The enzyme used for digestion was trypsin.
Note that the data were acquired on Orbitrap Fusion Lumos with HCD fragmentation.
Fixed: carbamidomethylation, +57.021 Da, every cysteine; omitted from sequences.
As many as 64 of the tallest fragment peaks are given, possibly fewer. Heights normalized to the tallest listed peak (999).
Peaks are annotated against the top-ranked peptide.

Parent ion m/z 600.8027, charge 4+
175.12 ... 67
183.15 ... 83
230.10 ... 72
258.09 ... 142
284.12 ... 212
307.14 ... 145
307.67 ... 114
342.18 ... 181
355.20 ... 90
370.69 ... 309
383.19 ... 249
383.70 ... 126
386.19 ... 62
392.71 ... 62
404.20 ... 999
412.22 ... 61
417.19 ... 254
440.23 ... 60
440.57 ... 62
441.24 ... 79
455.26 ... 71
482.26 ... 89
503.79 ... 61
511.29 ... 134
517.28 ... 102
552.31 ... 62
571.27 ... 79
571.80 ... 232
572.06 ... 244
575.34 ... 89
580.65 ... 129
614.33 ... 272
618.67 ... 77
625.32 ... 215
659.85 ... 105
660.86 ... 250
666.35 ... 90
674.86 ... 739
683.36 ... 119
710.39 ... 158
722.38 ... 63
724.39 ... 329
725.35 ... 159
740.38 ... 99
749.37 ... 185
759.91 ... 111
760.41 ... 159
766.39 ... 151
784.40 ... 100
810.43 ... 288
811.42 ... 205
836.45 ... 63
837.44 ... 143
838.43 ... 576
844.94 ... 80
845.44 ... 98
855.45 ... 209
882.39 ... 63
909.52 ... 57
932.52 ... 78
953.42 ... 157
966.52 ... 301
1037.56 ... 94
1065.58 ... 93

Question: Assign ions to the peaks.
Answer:
- 307.14: y2
- 404.20: y3
- 517.28: y4
- 614.33: y5
- 307.67: y5²⁺
- 882.39: y7
- 953.42: y8
- 417.19: b3
- 571.27: b5
- 838.43: b8
- 966.52: b9
- 355.20: b10³⁺
- 625.32: b12²⁺
- 674.86: b13²⁺
- 724.39: b14²⁺
- 759.91: b15²⁺
- 810.43: b16²⁺
- 386.19: y3-H2O
- 683.36: y6-H3PO4
- 342.18: y6-H3PO4²⁺
- 784.40: y7-H3PO4
- 392.71: y7-H3PO4²⁺
- 855.45: y8-H3PO4
- 844.94: b17-H3PO4²⁺
- 230.10: int. PC-CO
- 258.09: int. PC
- 284.12: int. PGE
- 383.19: int. PGEV
- 412.22: int. KPGE
- 482.26: int. PGEVV
- 760.41: b15²⁺ 13C
- 845.44: b17-H3PO4²⁺ 13C

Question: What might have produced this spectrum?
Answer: MERPGPGIKPGEVVATS(ph)PLPCK (confident)

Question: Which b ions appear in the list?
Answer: b3, b5, b8, b9, b10, b12, b13, b14, b15 and b16.

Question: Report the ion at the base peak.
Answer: Identity of m/z 404.20: y3 - the last 3 residues (PCK), charge 1+.

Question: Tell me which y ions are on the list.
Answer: y2, y3, y4, y5, y7 and y8.